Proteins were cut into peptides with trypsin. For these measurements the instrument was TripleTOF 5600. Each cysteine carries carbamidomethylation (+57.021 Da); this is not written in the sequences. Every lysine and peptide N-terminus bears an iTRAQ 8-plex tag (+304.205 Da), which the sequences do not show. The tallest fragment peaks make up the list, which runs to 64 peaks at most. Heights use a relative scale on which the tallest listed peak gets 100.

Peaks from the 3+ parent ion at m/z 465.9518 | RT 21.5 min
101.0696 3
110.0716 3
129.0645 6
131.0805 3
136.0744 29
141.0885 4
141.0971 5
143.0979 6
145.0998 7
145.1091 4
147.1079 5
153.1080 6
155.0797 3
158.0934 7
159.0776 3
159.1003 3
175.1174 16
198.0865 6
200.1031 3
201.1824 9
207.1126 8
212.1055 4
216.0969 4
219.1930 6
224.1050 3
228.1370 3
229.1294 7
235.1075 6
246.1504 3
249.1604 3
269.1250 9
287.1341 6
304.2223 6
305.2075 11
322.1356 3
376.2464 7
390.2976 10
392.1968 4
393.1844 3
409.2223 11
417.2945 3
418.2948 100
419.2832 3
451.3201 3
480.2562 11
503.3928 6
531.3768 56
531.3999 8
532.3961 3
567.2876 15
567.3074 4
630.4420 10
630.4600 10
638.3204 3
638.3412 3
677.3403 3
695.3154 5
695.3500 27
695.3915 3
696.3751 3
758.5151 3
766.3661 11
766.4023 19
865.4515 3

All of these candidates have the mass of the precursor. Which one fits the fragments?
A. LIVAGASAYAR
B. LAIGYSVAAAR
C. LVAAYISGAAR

LIVAGASAYAR, candidate A. b and y ions matched in the spectrum: 11 for A, 3 for B and 3 for C.

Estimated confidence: confident, 99%
What each peak is:
  175.1174 y1
  409.2223 y3
  480.2562 y4
  567.2876 y5
  638.3204 y6
  695.3500 y7
  865.4515 y9
  418.2948 b1
  531.3768 b2
  630.4420 b3
  758.5151 b5
  158.0934 y1-NH3
  229.1294 y2-NH3
  392.1968 y3-NH3
  677.3403 y7-H2O
  390.2976 a1
  503.3928 a2
  101.0696 int AG-CO
  129.0645 int AG
  131.0805 int AS-CO
  159.0776 int AS
  198.0865 int GAS-H2O
  200.1031 int AGA
  207.1126 int AY-CO
  216.0969 int GAS
  235.1075 int AY
  287.1341 int AGAS
  136.0744 immonium Y